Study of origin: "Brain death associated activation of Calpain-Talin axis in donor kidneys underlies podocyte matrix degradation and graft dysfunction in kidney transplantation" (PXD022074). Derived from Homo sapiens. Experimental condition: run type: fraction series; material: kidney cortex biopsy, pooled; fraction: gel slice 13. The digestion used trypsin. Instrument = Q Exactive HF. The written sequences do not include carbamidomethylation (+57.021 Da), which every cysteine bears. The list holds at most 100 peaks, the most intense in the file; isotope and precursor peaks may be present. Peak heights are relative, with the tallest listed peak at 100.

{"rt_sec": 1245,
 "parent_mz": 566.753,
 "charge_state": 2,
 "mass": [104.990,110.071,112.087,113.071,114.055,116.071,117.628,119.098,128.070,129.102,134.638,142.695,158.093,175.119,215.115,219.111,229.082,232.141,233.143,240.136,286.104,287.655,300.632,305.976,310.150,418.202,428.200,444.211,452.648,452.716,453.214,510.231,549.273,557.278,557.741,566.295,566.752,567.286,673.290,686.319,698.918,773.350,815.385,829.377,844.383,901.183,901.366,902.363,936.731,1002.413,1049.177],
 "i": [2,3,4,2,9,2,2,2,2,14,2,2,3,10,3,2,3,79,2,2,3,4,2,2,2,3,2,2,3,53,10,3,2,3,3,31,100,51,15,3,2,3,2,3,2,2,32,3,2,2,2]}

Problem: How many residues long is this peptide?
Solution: 11 amino acid residues.

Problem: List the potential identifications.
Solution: (ac)-ADGGSERADGR (confident)

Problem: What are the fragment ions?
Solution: R-NH3 immonium (112.09), b1 (114.06), y1-NH3 (158.09), y1 (175.12), y2-NH3 (215.12), b2 (229.08), y2 (232.14), y2 13C (233.14), b3 (286.10), y5++ (287.66), y4 (418.20), y9++ (452.72), y9++ 13C (453.21), y10++ (510.23), y5-NH3 (557.28), p++ (566.75), y6-NH3 (686.32), y7-NH3 (773.35), b9 (901.37), b9 13C (902.36)